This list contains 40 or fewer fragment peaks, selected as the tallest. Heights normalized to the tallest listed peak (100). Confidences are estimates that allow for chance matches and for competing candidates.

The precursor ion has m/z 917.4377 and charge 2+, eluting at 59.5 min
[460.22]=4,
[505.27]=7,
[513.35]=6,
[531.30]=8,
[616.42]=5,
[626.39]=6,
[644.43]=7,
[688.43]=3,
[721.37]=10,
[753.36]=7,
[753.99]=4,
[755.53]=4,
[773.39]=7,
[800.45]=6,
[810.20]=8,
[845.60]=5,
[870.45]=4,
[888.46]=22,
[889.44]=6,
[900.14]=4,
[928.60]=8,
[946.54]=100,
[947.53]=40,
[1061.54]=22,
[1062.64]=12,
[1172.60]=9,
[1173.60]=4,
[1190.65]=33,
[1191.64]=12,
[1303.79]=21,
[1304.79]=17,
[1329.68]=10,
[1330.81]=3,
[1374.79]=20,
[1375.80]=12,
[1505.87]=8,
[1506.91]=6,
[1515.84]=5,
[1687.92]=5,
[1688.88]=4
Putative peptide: GSALMALEDPKSEWGDK
Match confidence: confident
Mods: none
Formula: C79H124N20O28S
Share of listed intensity explained: 95%
Cleavages seen: 12 of 16
Taxon: Clostridioides difficile
Precursor neutral mass: 1832.861 Da
Matched peaks:
m/z 460.22: b5
m/z 505.27: y4
m/z 513.35: b6-H2O
m/z 531.30: b6
m/z 626.39: b7-H2O
m/z 644.43: b7
m/z 721.37: y6
m/z 753.36: y13(2+)
m/z 755.53: b8-H2O
m/z 773.39: b8
m/z 810.20: y14(2+)
m/z 845.60: y15(2+)
m/z 870.45: b9-H2O
m/z 888.46: b9
m/z 889.44: b9 M+1
m/z 928.60: y8-H2O
m/z 946.54: y8
m/z 947.53: y8 M+1
m/z 1061.54: y9
m/z 1062.64: y9 M+1
m/z 1172.60: y10-H2O
m/z 1190.65: y10
m/z 1191.64: y10 M+1
m/z 1303.79: y11
m/z 1304.79: y11 M+1
m/z 1329.68: b13
m/z 1330.81: b13 M+1
m/z 1374.79: y12
m/z 1375.80: y12 M+1
m/z 1505.87: y13
m/z 1506.91: y13 M+1
m/z 1515.84: b14
m/z 1687.92: b16
m/z 1688.88: b16 M+1

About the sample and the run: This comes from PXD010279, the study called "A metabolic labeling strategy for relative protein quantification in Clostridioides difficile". The specimen is from Clostridioides difficile 630. Conditions of this sample: strain: 630Δerm; material: cells; extract: cytosolic protein fraction; medium: brain heart infusion (BHI) complex medium; time: late exponential phase; internal standard: 15N-labelled cells grown on 15N-CDCM. For digestion, trypsin was used. Instrument: LTQ Orbitrap Velos; fragmentation: CID. MS2 resolution: low (0.5 m/z tolerance).